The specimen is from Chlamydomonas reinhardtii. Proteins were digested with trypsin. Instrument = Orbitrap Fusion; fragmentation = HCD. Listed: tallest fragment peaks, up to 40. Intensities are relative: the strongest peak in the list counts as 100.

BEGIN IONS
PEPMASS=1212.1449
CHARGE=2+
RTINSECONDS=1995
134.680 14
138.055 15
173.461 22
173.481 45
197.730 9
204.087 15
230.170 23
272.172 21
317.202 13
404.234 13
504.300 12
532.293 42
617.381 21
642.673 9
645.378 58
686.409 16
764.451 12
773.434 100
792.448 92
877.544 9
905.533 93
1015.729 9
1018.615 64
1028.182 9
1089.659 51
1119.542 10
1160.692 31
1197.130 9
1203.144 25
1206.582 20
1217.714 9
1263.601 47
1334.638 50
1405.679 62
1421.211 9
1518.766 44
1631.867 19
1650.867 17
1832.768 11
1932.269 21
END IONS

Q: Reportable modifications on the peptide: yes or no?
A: Yes, modified as follows: a TMT 6/10/11-plex tag on the N-terminus.

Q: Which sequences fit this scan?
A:
- (tmt)-SSQLFLLAAGSGSSDSPAFVPR - high, 99%

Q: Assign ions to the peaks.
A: 272.172 is y2 | 686.409 is y6 | 773.434 is y7 | 1119.542 is y11 | 1206.582 is y12 | 1263.601 is y13 | 1334.638 is y14 | 1405.679 is y15 | 1518.766 is y16 | 1631.867 is y17 | 317.202 is b1 | 404.234 is b2 | 532.293 is b3 | 645.378 is b4 | 792.448 is b5 | 905.533 is b6 | 1018.615 is b7 | 1089.659 is b8 | 1160.692 is b9 | 1217.714 is b10 | 1650.867 is b15 | 504.300 is a3 | 617.381 is a4 | 764.451 is a5 | 877.544 is a6 | 1203.144 is precursor-H2O^2 | 230.170 is cleaved tag

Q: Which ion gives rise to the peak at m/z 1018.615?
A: mz=1018.615; ion=b7; description=the first 7 residues (SSQLFLL), charge 1+

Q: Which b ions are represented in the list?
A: b1, b2, b3, b4, b5, b6, b7, b8, b9, b10 and b15.

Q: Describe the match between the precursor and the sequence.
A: Referenced to the computed m/z of 1212.1420, the error is +2.4 ppm.